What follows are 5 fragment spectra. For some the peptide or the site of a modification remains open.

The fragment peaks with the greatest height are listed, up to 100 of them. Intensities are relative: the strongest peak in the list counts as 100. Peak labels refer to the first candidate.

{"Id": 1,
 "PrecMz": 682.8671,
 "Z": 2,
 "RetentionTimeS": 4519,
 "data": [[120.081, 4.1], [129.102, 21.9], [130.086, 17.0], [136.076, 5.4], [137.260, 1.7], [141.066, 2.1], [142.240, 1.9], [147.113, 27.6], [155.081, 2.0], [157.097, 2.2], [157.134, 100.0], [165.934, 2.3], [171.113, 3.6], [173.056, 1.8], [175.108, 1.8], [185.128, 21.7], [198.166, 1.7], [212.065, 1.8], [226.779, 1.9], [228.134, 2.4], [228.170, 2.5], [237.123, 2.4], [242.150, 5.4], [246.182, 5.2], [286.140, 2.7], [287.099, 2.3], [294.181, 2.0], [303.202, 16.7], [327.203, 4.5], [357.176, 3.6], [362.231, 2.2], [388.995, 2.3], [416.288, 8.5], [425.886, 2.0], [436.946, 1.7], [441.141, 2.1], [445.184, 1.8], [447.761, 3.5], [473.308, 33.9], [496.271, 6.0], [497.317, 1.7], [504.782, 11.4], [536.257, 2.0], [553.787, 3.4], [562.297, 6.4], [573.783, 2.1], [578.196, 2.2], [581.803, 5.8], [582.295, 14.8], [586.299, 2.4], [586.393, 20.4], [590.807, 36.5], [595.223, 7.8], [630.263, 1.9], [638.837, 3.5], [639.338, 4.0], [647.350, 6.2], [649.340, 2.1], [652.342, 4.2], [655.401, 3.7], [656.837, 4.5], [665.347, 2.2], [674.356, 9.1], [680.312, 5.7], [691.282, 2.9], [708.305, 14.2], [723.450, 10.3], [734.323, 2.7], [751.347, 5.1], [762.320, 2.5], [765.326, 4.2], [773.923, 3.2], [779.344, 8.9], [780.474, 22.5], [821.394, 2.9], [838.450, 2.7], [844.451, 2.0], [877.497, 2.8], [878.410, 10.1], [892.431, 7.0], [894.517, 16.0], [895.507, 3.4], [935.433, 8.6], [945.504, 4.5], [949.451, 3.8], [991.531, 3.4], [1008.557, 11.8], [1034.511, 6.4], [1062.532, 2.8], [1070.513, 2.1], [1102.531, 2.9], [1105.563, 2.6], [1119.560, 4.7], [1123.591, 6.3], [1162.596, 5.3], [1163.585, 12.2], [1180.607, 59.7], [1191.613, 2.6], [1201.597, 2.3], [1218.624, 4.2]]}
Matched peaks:
157.13 → a2
1180.61 → y12
590.81 → y12^2
473.31 → y5
147.11 → y1
780.47 → y8
129.10 → y1-H2O
185.13 → b2
586.39 → y6
130.09 → y1-NH3
303.20 → y3
894.52 → y9
582.30 → y12-NH3^2
1163.59 → y12-NH3
1008.56 → y10
504.78 → y10^2
723.45 → y7
674.36 → precursor-NH3^2
779.34 → b8
416.29 → y4
892.43 → b9
562.30 → y11^2
1123.59 → y11
647.35 → y13^2
496.27 → y10-NH3^2
581.80 → y12-H2O^2
242.15 → b3
1162.60 → y12-H2O
246.18 → y2
751.35 → a8
1119.56 → b12
327.20 → internal GLGV
1218.62 → b13
639.34 → y13-NH3^2 iso1
949.45 → b10
357.18 → b4
171.11 → internal IG
447.76 → y9^2
638.84 → y13-NH3^2
991.53 → y10-NH3
553.79 → y11-NH3^2
1102.53 → b12-NH3
1062.53 → b11
877.50 → y9-NH3
286.14 → internal IGD
762.32 → b8-NH3
228.17 → y2-H2O
228.13 → internal GLG
1201.60 → b13-NH3
287.10 → internal GDN
362.23 → y7^2
157.10 → internal GV
173.06 → internal GD
First choice: AIGDNNGHIGLGVK
Confidence: very high
Theoretical neutral mass: 1363.7208 Da; Error: -0.9 ppm; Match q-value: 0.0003; Termini: one end was not made by the enzyme

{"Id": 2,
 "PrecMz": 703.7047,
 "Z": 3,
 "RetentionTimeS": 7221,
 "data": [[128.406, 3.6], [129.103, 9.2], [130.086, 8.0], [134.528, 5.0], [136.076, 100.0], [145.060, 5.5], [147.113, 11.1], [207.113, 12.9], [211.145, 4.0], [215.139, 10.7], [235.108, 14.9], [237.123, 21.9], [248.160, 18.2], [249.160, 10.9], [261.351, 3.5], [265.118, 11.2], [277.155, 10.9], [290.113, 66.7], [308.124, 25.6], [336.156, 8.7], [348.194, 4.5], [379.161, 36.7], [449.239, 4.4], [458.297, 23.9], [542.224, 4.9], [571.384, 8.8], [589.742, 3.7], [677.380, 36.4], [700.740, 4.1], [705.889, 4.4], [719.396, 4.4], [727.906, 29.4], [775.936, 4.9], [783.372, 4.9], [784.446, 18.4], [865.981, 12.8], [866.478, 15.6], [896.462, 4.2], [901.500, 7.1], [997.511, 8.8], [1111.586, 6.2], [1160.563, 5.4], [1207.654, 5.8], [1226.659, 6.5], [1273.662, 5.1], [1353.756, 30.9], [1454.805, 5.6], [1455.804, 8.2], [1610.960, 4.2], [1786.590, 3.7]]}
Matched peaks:
136.08 → immonium Y
290.11 → b2-H2O
379.16 → b3
677.38 → y11^2
1353.76 → y11
727.91 → y12^2
308.12 → b2
458.30 → y4
784.45 → y13^2
248.16 → y2
866.48 → y14^2 iso1
235.11 → internal YA
207.11 → internal YA-CO
865.98 → y14^2
147.11 → y1
249.16 → internal YL-CO
277.16 → internal YL
215.14 → internal LT
129.10 → y1-H2O
571.38 → y5
1455.80 → y12 iso1
130.09 → y1-NH3
901.50 → y15^2
1454.81 → y12
145.06 → b1
542.22 → b4
775.94 → y13-NH3^2
348.19 → internal AYL
449.24 → internal AYLT
719.40 → y12-NH3^2
211.15 → internal IP
First choice: [Carbamyl]-TYAYLTPDLWRDIPLTK
Confidence: high
Theoretical neutral mass: 2108.0942 Da; Error: -0.9 ppm; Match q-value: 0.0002

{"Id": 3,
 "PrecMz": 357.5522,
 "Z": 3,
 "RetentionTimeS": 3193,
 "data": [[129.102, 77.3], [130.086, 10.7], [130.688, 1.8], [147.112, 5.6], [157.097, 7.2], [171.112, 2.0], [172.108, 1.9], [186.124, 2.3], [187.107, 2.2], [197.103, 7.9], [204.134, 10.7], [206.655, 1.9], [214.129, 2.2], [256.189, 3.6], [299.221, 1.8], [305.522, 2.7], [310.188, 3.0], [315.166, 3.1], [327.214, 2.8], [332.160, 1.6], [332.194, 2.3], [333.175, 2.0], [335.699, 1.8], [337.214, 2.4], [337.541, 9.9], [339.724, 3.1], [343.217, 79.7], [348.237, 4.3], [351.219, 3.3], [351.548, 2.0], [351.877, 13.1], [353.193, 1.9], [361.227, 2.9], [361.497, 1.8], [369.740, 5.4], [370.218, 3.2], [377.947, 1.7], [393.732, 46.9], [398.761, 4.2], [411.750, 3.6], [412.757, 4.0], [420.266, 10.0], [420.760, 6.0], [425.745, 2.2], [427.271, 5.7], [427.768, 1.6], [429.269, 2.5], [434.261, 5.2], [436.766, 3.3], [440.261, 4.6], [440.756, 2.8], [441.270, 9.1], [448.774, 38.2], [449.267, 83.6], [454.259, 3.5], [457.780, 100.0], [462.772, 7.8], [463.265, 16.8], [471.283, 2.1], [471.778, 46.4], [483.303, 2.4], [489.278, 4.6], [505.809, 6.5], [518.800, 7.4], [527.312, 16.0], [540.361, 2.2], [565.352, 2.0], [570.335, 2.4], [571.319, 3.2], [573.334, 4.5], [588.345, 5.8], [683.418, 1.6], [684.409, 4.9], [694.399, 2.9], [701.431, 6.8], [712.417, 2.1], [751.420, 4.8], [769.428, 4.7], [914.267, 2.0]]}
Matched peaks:
457.78 → y8^2
449.27 → y8-NH3^2
129.10 → a1
448.77 → y8-H2O^2
351.88 → precursor-NH3^3
130.09 → y1-NH3
204.13 → y2
420.27 → y7-H2O^2
462.77 → b8^2
157.10 → b1
701.43 → y6
420.76 → y7-NH3^2
588.35 → y5
147.11 → y1
369.74 → b6^2
434.26 → b7^2
684.41 → y6-NH3
489.28 → y4
454.26 → b8-NH3^2
351.22 → y6^2
370.22 → b3
571.32 → y5-NH3
315.17 → y3-H2O
361.23 → b6-NH3^2
327.21 → internal GRL
305.52 → y8^3
429.27 → y7^2
570.34 → y5-H2O
483.30 → b4
186.12 → a2
425.75 → b7-NH3^2
187.11 → y2-NH3
214.13 → internal GR
333.18 → y3
351.55 → precursor-H2O^3
353.19 → b3-NH3
683.42 → y6-H2O
First choice: [Carbamyl]-LGRLVREGK
Confidence: high
Theoretical neutral mass: 1069.6356 Da; Error: -0.8 ppm; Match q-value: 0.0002

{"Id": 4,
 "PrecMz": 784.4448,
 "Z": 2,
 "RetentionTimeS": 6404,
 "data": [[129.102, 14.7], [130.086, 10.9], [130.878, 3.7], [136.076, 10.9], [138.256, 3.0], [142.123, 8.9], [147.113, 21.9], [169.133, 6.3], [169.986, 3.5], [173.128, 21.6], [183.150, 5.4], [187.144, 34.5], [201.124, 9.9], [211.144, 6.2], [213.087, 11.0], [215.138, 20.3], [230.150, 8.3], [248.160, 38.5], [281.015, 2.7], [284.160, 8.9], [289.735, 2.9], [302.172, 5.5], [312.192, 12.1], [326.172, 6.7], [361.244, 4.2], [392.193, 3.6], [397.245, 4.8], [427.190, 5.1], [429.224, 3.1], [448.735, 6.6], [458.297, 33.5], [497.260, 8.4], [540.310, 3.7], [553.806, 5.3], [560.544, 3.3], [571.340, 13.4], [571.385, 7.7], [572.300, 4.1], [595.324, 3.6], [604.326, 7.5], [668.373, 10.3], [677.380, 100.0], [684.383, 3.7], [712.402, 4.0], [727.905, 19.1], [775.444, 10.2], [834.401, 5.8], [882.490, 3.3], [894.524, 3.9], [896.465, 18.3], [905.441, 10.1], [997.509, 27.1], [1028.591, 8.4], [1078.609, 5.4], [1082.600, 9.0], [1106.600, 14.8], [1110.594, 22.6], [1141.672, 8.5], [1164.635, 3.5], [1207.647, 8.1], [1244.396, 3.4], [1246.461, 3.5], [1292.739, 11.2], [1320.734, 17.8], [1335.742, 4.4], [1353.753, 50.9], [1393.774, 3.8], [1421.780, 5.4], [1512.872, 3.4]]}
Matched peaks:
677.38 → y11^2
1353.75 → y11
248.16 → y2
187.14 → a2
458.30 → y4
997.51 → b8
1110.59 → b9
147.11 → y1
215.14 → b2
727.91 → y12^2
1320.73 → b11
129.10 → y1-H2O
571.34 → y9^2
312.19 → b3
1292.74 → a11
213.09 → internal PD
130.09 → y1-NH3
668.37 → y11-H2O^2
775.44 → precursor-H2O^2
1082.60 → a9
1141.67 → y9
1028.59 → y8
230.15 → y2-H2O
1207.65 → b10
571.39 → y5
604.33 → b10^2
326.17 → internal PDL
211.14 → internal IP
1421.78 → b12
183.15 → internal IP-CO
1335.74 → y11-H2O
361.24 → y3
595.32 → b10-H2O^2
882.49 → b7
First choice: LTPDLWRDIPLTK
Confidence: very high
Theoretical neutral mass: 1566.8770 Da; Error: -1.2 ppm; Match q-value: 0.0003; Termini: one end was not made by the enzyme

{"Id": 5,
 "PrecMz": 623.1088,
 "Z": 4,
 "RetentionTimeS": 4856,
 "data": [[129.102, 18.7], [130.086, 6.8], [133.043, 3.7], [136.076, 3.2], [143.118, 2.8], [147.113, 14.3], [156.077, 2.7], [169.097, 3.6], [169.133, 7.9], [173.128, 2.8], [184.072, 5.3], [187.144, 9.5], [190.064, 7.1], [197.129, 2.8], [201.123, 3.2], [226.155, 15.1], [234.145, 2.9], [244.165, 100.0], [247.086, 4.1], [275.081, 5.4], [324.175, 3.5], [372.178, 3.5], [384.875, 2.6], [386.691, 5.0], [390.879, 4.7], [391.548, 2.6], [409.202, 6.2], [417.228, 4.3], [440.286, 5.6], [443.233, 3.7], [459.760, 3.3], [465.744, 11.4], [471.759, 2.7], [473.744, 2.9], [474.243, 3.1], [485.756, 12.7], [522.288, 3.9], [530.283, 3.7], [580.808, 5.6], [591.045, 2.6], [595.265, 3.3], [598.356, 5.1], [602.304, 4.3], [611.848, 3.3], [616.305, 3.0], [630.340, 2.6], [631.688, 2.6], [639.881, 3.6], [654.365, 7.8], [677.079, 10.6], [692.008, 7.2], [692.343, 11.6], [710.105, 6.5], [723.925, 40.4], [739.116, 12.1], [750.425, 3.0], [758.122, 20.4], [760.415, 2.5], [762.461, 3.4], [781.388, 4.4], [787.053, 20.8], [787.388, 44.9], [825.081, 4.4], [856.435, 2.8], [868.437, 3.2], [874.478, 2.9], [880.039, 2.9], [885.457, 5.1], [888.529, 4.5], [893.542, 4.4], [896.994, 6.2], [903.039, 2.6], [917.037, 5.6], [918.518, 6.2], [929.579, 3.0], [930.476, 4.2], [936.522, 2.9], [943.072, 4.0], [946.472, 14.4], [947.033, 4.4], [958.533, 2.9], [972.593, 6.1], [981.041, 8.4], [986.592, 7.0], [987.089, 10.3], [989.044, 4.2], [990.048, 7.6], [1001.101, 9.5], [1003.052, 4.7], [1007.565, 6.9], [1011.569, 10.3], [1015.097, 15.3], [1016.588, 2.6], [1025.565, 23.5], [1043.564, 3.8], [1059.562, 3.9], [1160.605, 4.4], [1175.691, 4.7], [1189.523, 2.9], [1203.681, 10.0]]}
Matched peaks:
244.17 → y2
723.93 → y15^2
1025.57 → b20^2
758.12 → y23^3
129.10 → y1-H2O
226.16 → y2-H2O
147.11 → y1
739.12 → y22^3
465.74 → b8^2
677.08 → y20^3
981.04 → b19-H2O^2
169.13 → internal PV-CO
990.05 → b19^2
190.06 → a1
130.09 → y1-NH3
710.11 → y21^3
409.20 → b7^2
896.99 → b17^2
440.29 → y4
275.08 → b2
598.36 → y6
930.48 → b8
247.09 → a2
522.29 → b9^2
1043.56 → b9
133.04 → immonium C(cam)
169.10 → internal PA
639.88 → y13^2
201.12 → internal VT
173.13 → internal VT-CO
197.13 → internal PV
First choice: [Carbamidomethyl]-C[Carbamidomethyl]GSVTVRLIPAPRGTGIVSAPVPK
Confidence: moderate

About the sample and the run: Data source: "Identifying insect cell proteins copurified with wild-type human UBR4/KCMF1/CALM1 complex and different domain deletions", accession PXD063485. The material is from Trichoplusia ni. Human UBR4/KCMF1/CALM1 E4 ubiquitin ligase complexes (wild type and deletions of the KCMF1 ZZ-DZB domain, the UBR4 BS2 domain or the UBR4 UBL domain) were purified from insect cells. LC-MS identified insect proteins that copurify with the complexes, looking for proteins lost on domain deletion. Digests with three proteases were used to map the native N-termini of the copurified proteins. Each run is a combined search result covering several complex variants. Sample conditions: strain: High Five cells; material: purified recombinant human UBR4/KCMF1/CALM1 complex with copurified insect proteins; extract: HisTrap affinity and size-exclusion purification. Proteolysis was carried out with trypsin. Tandem mass spectra were obtained on Orbitrap Exploris 480 by means of HCD fragmentation.